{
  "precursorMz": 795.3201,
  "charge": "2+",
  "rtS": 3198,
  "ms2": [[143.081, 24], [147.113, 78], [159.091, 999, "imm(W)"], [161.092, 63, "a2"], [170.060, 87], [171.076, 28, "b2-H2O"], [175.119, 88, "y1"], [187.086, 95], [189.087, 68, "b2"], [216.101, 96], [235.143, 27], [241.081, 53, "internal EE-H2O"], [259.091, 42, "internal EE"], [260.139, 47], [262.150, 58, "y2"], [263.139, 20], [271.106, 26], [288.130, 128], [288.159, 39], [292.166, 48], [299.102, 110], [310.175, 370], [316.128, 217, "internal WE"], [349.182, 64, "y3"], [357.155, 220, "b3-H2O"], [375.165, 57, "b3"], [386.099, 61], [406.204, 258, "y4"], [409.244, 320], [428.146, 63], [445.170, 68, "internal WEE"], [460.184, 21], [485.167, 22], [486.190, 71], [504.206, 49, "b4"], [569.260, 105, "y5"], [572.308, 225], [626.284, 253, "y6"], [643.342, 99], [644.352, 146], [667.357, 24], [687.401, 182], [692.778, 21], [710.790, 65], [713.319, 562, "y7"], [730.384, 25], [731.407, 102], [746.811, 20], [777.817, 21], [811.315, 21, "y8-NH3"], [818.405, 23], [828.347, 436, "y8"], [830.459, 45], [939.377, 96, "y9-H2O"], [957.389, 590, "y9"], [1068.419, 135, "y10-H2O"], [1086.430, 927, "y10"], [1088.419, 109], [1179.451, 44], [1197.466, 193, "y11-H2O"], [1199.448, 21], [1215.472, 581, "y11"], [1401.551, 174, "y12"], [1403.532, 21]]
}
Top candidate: STWEEEDSGYGSSR, very high, 99%
Calculated monoisotopic mass: 1588.6278 Da; Explained intensity: 68%; Backbone bonds with an ion: 12 of 13; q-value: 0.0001; Protein: RNA helicase (Dhx38, D4A321); Species: Rattus norvegicus

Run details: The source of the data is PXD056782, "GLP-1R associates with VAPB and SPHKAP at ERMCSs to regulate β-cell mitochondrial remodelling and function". Sample organism: Rattus norvegicus. Conditions of this sample: material: beta cell line (insulinoma cells); extract: anti-FLAG co-immunoprecipitate, on-bead tryptic digest. Proteolysis: trypsin. For these measurements the instrument was Q Exactive and fragmentation was done by HCD.